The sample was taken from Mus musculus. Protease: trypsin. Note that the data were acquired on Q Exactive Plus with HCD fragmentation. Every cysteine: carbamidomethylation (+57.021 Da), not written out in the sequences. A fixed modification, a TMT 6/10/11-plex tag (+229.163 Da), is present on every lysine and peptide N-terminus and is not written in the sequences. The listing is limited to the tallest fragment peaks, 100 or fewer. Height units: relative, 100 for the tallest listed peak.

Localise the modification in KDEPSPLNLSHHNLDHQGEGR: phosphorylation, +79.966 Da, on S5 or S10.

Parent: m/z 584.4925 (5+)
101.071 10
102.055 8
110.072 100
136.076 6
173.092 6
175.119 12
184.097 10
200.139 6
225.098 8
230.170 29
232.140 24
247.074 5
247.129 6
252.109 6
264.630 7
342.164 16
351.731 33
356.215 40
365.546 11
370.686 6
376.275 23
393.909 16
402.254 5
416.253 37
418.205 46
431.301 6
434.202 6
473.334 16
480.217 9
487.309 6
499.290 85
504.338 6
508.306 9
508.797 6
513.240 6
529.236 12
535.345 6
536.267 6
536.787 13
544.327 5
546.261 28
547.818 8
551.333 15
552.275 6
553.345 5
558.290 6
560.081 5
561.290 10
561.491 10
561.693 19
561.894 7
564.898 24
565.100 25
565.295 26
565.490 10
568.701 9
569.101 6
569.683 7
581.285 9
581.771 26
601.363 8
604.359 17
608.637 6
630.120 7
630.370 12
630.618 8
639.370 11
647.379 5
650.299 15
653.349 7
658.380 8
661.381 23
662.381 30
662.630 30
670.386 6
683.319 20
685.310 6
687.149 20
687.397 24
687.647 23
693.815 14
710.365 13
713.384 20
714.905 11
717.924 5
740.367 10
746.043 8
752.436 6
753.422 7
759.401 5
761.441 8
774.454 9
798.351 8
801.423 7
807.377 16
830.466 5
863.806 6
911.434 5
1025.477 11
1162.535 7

The modified residue is S5: KDEPS[Phospho]PLNLSHHNLDHQGEGR. The modification must be on S5, not on S10, to fit y12++ at 693.815, b8++ at 710.365 and y14++ at 807.377.

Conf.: 99%
Explained peaks: H immonium 110.072; b5-H3PO4++ 499.290; y4 418.205; b3++ 416.253; b2++ 351.731; tag ion 230.170; y5 546.261; prec-H3PO4^5 2nd isotope 565.295; y10++ 581.771; prec-H3PO4^5 isotope 565.100; prec-H3PO4^5 564.898; y2 232.140; b8-H3PO4++ 661.381; y6 683.319; b7-H3PO4++ 604.359; y6++ 342.164; y14++ 807.377; y11++ 650.299; y12++ 693.815; b8++ 710.365; y5-NH3 529.236; y1 175.119; y9 1025.477; Q immonium 101.071; internal HNLD 480.217; b15+++ 746.043; y7 798.351; internal SH 225.098; b6-H3PO4++ 547.818; E immonium 102.055; b10-H3PO4++ 761.441; b10-H2O++ 801.423; y5-H2O++ 264.630; y10 1162.535; b7++ 653.349; y16+++ 608.637; y9++ 513.240; y12-NH3++ 685.310; internal HN 252.109; b9-H3PO4++ 717.924; y8 911.434